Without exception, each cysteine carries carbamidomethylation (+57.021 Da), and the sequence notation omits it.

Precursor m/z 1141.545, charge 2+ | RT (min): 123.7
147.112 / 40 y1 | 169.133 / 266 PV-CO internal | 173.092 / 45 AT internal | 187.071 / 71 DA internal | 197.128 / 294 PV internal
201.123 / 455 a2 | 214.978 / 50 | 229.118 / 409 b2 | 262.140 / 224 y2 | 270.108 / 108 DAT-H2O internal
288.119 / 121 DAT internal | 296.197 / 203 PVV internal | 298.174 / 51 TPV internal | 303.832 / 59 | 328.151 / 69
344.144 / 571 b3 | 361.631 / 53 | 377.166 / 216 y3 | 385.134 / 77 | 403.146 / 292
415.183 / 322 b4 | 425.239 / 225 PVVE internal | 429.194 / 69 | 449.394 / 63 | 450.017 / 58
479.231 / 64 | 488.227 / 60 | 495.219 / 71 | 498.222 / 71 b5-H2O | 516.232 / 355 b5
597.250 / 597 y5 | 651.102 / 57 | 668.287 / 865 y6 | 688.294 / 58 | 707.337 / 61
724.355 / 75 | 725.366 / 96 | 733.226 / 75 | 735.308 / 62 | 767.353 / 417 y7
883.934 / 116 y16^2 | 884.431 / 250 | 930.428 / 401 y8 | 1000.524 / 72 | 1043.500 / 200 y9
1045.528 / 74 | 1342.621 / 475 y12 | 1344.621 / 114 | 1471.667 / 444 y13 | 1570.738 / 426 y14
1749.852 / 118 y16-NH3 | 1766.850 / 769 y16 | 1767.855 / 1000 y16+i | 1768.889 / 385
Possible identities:
- DIDATPVVEGNQLYVAGYDDK: firm, 99%
Elemental formula: C100H152N24O37
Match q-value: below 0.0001
Species: Bdellovibrio bacteriovorus
Precursor neutral mass: 2281.075 Da
Residues the ladder does not order: D1-I2, P6-V7, G10-Q12, G17-Y18

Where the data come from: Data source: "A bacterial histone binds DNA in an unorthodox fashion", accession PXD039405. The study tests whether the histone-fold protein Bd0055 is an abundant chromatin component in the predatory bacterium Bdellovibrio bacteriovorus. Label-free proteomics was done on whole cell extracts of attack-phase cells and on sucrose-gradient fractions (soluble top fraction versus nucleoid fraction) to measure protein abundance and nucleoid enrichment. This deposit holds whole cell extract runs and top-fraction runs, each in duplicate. Experimental condition: organism: Bdellovibrio bacteriovorus; material: cells; extract: whole cell extract; method: Q Exactive, HCD, 120 min gradient. Proteolysis: trypsin. The experiment used HCD for fragmentation.